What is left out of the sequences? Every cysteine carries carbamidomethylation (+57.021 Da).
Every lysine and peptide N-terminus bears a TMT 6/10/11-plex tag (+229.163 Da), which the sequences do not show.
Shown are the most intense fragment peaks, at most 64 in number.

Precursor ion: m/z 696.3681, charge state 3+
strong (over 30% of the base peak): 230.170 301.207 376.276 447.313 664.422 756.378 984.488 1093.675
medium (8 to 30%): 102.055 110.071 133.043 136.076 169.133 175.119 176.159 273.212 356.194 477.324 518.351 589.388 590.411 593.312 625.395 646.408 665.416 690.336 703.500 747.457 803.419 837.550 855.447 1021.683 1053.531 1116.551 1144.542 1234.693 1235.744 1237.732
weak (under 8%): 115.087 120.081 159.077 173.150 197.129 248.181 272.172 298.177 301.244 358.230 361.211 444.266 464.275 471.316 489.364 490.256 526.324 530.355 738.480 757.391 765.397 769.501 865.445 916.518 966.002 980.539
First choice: AYEYVECPVTGAAAK, probability 99%
PTMs: only the fixed ones | Precursor error: +0.7 ppm | Explained intensity: 49% | Backbone bonds with an ion: 12 of 14 | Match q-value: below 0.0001 | Protein match: Holocytochrome c-type synthase (Hccs, D3ZL85) | Position in protein: 66-80 | Protein's organism: Rattus norvegicus | Observed mass: 2086.082 Da
Assignments:
imm E: 102.055
imm C(cam): 133.043
imm Y: 136.076
tag ion: 230.170
a1: 273.212
internal-PVT: 298.177
b1: 301.207
y1: 376.276
y2: 447.313
b2: 464.275
y3: 518.351
y4: 589.388
b3: 593.312
y5: 646.408
y6: 747.457
b4: 756.378
y13-H2O^2: 803.419
b5: 855.447
b6: 984.488

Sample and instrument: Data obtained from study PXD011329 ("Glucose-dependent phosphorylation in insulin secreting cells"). The biological material was derived from Rattus norvegicus. Enzyme used for proteolysis: trypsin. Measurements were performed with LTQ Orbitrap Elite as the instrument.